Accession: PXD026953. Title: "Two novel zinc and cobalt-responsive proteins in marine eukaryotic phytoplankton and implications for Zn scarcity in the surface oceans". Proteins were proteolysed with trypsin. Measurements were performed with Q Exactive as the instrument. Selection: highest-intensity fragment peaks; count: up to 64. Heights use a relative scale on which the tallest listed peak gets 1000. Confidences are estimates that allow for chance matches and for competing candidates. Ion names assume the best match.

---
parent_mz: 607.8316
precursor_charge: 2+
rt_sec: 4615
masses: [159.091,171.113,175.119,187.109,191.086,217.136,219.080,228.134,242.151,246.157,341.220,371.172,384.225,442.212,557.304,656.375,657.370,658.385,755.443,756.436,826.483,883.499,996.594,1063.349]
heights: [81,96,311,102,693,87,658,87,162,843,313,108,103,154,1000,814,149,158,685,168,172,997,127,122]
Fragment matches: y1 175.12, y2 246.16, y5 557.30, y6 656.38, y7 755.44, y8 826.48, y9 883.50, y10 996.59, b2 219.08, b4-H2O 371.17, b5-H2O 442.21, a2 191.09, int(LG) 171.11, int(GAV) 228.13, int(LGA) 242.15, int(LGAV) 341.22
Peptide: SMLGAVVPVDAR
Probability: 0.99
Modifications: none
Formula: C52H91N15O16S
Calculated monoisotopic mass: 1213.6489 Da
Mass error: -0.2 ppm
Share of listed intensity explained: 88%
Bonds covered: 8 of 11
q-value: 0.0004
Residues whose order the peaks leave open: S1-M2, P8-D10